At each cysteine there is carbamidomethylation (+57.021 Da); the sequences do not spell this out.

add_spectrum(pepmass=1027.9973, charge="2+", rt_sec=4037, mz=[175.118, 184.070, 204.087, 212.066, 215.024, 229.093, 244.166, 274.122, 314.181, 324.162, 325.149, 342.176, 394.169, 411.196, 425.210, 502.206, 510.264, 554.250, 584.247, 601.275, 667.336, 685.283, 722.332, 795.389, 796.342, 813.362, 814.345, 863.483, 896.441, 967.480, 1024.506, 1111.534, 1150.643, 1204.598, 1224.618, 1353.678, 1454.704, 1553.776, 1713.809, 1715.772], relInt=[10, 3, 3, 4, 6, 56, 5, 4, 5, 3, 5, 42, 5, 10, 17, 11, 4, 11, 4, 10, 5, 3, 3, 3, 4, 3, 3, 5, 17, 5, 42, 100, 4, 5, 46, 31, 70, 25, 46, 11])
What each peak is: y1 = 175.118 | b2-NH3 = 212.066 | b2 = 229.093 | internal-IC = 274.122 | a3 = 314.181 | b3-H2O = 324.162 | b3-NH3 = 325.149 | b3 = 342.176 | y3 = 425.210 | b4 = 502.206 | y4 = 554.250 | b5-NH3 = 584.247 | b5 = 601.275 | y5 = 667.336 | y6 = 795.389 | b7-H2O = 813.362 | b7-NH3 = 814.345 | y7 = 896.441 | y8 = 967.480 | y9 = 1024.506 | y10 = 1111.534 | y11 = 1224.618 | y13 = 1454.704 | y14 = 1553.776 | y15 = 1713.809
Sequences that fit: {"NNICVTEISGATQLESYR": 0.99}
Theoretical neutral mass: 2053.9739 Da | Intensity explained: 84% | Bond coverage: 14 of 17 | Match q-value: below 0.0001 | Protein: Xaa-Pro aminopeptidase ApepP (100115136, A0A7M7G1Z4) | Position in protein: 348-365 | Observed mass: 2053.980 Da | Stretches of unproven order: T6-E7, S16-Y17

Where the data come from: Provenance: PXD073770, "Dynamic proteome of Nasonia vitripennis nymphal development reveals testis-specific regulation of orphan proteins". In terms of species, the sample is from Nasonia vitripennis. Peptides were generated by digestion with trypsin. Instrument for these spectra: Q Exactive HF.